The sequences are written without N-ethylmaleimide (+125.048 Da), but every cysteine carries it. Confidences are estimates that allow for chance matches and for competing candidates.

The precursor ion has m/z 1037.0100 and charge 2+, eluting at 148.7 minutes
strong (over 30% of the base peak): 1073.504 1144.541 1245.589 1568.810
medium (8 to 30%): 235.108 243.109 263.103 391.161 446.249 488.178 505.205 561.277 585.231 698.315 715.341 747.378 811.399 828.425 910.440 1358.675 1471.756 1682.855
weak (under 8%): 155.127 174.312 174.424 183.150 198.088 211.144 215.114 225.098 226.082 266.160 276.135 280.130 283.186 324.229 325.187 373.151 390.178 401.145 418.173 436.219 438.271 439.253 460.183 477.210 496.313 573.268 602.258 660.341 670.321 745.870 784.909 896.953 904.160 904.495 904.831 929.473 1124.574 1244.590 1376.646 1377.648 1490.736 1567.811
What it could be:
#1 DFQNPLITAYYSVDYQK(+8): firm, 99%
PTMs: a heavy SILAC label on K17
Formula: C90[13C]6H137N19[15N]2O30
Theoretical neutral mass: 2071.9982 Da
Explained intensity: 87%
Backbone bonds with an ion: 15 of 16
Residues the ladder does not order: D1-F2
Assignments: {"y1 +K(+8)": 155.127, "y2 +Q": 283.186, "y3 +Y": 446.249, "y4 +D": 561.277, "y5 +V": 660.341, "y6 +S": 747.378, "y7 +Y": 910.440, "y8 +Y": 1073.504, "y9 +A": 1144.541, "y10 +T": 1245.589, "y11 +I": 1358.675, "y12 +L": 1471.756, "y13 +P": 1568.810, "y13++": 784.909, "y14 +N": 1682.855, "b2 +DF": 263.103, "b3 +Q": 391.161, "b4 +N": 505.205, "b5 +P": 602.258, "b6 +L": 715.341, "b7 +I": 828.425, "b8 +T": 929.473, "y2-NH3": 266.160, "y15-H2O++": 896.953, "b3-H2O": 373.151, "b4-NH3": 488.178, "b5-NH3": 585.231, "b6-NH3": 698.315, "b7-NH3": 811.399, "a2": 235.108, "a4": 477.210, "internal PL-CO": 183.150, "internal PL": 211.144, "internal QN-CO": 215.114, "internal QN": 243.109, "internal FQ": 276.135, "internal PLI": 324.229, "internal NPL": 325.187, "internal FQN": 390.178, "internal NPLI": 438.271, "internal PLITA": 496.313}

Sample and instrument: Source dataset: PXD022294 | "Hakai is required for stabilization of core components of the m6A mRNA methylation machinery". organism=Drosophila melanogaster. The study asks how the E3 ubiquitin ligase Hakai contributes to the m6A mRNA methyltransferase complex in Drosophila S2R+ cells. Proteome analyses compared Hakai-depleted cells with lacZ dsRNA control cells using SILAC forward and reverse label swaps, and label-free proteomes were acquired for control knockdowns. The sample: strain: S2R+; material: cells; silac mix: Hakai knockdown (heavy) vs lacZ control knockdown (light), forward. Enzyme used for proteolysis: trypsin. MS2 spectra: HCD, acquired on Q Exactive Plus.